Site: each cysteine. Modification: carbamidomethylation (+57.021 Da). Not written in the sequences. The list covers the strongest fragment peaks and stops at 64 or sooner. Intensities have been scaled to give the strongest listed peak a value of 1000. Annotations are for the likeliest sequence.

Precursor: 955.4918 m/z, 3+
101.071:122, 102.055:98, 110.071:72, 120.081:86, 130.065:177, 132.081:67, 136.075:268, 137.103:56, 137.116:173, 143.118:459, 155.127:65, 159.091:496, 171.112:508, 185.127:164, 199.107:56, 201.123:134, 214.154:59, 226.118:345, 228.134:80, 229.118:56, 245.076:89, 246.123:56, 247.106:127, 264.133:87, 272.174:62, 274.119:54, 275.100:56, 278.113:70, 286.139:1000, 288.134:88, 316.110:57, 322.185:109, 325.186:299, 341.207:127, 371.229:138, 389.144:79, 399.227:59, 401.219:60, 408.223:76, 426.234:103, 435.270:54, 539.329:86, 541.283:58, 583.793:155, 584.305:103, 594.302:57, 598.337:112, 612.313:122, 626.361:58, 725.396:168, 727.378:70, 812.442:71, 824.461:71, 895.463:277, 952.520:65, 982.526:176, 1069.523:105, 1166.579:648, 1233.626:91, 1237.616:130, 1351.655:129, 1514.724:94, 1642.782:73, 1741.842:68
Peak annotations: 101.071 [Imm-Q], 102.055 [Imm-E], 110.071 [Imm-H], 136.075 [Imm-Y], 143.118 [a2], 159.091 [Imm-W], 171.112 [b2], 185.127 [y1], 201.123 [internal VT], 226.118 [internal PQ], 228.134 [internal QV], 229.118 [internal LD], 278.113 [internal YN], 286.139 [b3], 288.134 [internal TW], 322.185 [y2], 325.186 [internal PQV], 371.229 [a4], 399.227 [b4], 401.219 [internal TWI], 426.234 [internal PQVT], 435.270 [y3], 583.793 [y10²⁺], 598.337 [y4], 612.313 [internal PQVTW], 725.396 [internal PQVTWI], 727.378 [y5], 895.463 [y7], 1069.523 [y9], 1166.579 [y10], 1233.626 [y21²⁺], 1237.616 [y11], 1351.655 [y12], 1514.724 [y13], 1642.782 [y14], 1741.842 [y15]
Potential peptides:
- GLDLPQVTWIVQYNAPSSPAEYIHR[Label:13C(6)15N(4)]: firm, 99%
Theoretical neutral mass: 2863.4532 Da | Share of listed intensity explained: 75% | Bonds covered: 16 of 24 | Source protein: ATP-dependent DNA helicase DDX31 (DDX31, Q9H8H2) | Position in protein: 591-615 | Organism: Homo sapiens | Neutral mass: 2863.454 Da | Order not shown by the fragments: G1-L2, P5-I10, P19-A20

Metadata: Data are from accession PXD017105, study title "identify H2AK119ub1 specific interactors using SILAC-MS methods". Source organism: Homo sapiens. Sample details: strain: HEK293T; material: nuclear extract pull-down; extract: mononucleosome pull-down, in-gel digest; bait: H2AK119ub1 mononucleosome and unmodified H2A mononucleosome mixed. Cleavage enzyme: trypsin. Measured on Q Exactive (HCD).